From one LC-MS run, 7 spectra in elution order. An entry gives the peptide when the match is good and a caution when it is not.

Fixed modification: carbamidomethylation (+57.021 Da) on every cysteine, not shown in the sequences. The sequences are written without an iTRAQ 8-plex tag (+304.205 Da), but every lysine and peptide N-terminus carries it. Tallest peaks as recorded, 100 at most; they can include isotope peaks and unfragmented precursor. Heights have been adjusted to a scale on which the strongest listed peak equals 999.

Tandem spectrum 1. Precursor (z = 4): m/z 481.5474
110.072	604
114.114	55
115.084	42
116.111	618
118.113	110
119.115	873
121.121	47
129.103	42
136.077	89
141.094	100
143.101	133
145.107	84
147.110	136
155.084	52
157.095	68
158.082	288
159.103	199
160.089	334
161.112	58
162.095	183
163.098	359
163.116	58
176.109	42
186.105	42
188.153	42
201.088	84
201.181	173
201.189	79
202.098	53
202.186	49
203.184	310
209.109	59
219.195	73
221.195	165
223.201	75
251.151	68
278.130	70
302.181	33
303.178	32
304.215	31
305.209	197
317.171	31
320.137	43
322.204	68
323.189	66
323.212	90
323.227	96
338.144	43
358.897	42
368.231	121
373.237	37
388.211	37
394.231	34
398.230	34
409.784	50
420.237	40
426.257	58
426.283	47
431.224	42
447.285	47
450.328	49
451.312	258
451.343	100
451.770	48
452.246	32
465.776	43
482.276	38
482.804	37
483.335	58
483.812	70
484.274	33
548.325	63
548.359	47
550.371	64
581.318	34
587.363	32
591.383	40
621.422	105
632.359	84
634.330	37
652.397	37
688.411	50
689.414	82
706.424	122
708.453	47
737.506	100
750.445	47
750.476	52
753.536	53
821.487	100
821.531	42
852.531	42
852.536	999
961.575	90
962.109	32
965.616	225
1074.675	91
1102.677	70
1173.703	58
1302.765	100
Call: unidentified
Neutral mass: 1922.160 Da

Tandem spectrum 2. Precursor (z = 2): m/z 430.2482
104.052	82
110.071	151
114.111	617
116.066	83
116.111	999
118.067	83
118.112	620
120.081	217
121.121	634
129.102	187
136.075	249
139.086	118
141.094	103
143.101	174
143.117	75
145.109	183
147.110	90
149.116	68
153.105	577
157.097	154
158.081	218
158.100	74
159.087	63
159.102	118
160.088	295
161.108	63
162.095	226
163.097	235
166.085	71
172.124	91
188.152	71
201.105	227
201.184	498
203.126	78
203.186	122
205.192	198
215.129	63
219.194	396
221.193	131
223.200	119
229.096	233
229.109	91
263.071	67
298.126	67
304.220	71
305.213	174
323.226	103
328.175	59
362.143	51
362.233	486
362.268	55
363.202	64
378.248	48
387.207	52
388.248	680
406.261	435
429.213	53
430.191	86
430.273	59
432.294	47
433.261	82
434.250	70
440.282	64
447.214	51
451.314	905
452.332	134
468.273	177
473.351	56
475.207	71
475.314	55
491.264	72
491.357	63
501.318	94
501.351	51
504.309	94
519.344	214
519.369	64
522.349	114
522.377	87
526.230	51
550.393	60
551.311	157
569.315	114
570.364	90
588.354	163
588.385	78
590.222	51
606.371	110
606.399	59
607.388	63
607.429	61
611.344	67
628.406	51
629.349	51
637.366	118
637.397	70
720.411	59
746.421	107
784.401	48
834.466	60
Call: no reliable match
Neutral mass: 858.482 Da

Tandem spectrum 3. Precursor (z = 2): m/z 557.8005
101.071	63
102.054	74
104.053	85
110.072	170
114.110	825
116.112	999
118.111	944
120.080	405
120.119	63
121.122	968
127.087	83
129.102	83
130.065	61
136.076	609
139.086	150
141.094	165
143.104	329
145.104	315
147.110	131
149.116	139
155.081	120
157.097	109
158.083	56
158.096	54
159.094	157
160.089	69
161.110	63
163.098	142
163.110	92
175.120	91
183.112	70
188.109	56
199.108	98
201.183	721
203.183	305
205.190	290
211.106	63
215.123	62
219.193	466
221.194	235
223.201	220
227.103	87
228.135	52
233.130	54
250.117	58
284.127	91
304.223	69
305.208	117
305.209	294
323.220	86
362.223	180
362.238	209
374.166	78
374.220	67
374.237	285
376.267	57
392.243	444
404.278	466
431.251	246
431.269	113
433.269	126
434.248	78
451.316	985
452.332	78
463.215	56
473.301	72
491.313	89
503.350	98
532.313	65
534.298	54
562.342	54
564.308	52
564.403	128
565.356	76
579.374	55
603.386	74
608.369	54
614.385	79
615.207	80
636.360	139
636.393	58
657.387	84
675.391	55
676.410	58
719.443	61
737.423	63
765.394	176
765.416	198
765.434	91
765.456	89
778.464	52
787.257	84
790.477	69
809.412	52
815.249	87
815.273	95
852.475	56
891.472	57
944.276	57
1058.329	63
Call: no reliable match
Neutral mass: 1113.586 Da

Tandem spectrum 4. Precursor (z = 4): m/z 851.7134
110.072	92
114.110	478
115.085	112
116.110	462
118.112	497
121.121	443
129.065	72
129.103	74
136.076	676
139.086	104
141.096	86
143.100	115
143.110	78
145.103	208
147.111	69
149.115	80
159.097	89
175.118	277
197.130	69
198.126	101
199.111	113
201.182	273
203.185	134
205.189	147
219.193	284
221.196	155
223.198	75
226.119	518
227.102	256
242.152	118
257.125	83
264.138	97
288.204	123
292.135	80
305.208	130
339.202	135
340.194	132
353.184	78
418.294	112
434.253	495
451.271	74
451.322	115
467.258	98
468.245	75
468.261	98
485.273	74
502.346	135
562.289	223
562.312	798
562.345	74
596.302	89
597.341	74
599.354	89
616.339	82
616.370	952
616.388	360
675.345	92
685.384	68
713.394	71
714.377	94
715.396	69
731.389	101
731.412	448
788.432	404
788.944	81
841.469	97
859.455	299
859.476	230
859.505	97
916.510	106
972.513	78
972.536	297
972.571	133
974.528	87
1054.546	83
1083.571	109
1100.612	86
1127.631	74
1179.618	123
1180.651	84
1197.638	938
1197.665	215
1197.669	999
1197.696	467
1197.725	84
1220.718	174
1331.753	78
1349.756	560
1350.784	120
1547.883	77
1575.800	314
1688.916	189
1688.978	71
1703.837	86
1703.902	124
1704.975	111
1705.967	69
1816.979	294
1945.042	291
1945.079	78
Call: no peptide assigned
Neutral mass: 3402.824 Da

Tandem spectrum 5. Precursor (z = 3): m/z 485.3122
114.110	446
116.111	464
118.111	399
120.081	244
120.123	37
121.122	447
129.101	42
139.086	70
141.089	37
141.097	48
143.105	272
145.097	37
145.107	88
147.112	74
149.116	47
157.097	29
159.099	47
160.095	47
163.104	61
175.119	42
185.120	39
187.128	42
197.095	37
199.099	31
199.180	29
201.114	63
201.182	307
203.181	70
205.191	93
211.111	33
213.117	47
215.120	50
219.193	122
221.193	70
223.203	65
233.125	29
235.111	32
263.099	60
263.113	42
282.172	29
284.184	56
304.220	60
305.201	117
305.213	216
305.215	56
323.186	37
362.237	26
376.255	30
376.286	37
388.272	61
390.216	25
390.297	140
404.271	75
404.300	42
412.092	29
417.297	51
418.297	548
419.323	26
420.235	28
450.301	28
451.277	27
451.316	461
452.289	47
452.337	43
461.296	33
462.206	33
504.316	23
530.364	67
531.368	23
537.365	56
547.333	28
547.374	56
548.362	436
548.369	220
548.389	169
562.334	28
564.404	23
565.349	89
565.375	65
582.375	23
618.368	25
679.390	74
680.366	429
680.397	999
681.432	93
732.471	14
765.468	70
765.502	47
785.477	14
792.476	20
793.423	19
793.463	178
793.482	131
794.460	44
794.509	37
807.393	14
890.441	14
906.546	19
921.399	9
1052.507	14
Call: IFDLLPK (75%)
Neutral mass: 1452.915 Da
Assignments:
ion	m/z
y1	451.316
y2	548.369
b1	418.297
b2	565.375
b3	680.397
b4	793.482
b5	906.546
y2-H2O	530.364
a1	390.297
a2	537.365
whole tag	305.213
reporter	114.110
reporter	116.111
reporter	118.111
reporter	121.122
y2-H2O 13C	531.368

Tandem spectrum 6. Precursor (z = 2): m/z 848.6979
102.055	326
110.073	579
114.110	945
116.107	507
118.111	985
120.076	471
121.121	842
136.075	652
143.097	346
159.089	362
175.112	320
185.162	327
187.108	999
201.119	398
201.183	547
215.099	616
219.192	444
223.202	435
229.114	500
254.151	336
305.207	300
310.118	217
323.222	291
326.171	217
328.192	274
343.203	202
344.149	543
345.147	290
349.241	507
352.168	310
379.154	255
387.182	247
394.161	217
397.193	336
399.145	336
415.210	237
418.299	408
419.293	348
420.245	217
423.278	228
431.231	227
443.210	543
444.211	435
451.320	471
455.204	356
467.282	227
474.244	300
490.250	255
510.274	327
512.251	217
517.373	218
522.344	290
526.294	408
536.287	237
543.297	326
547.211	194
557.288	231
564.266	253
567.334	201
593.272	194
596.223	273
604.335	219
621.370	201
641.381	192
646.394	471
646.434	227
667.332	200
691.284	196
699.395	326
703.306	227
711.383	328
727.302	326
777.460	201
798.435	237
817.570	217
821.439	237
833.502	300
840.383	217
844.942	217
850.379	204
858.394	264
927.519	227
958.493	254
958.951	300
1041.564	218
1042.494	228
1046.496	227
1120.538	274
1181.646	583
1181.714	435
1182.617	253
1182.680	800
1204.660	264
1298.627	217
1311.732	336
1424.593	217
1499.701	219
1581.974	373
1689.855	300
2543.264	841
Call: none found
Neutral mass: 1695.381 Da

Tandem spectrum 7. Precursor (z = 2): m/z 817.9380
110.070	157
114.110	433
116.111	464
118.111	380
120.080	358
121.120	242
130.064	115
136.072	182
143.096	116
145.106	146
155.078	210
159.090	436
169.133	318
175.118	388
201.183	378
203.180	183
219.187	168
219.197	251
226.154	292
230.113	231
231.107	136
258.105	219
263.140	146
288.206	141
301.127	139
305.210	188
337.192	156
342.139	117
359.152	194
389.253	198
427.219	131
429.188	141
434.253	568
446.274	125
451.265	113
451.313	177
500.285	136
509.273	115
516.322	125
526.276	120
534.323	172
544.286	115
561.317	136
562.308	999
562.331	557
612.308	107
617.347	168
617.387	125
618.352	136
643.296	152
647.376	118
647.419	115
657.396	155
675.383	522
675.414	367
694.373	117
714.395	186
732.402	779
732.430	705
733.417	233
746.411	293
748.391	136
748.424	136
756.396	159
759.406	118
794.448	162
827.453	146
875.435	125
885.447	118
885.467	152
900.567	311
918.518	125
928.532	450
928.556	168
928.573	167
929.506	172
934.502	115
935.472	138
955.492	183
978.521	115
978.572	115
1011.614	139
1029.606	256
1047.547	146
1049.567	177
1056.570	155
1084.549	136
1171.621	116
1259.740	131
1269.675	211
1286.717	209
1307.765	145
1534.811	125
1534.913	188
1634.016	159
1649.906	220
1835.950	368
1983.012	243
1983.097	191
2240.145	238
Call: none found
Neutral mass: 1633.861 Da

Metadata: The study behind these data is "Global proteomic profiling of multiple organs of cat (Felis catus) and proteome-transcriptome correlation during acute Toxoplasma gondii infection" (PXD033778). Biological source: Felis catus. Conditions of this sample: time: 7 days post-infection. The digestion used trypsin. Acquisition instrument: TripleTOF 5600.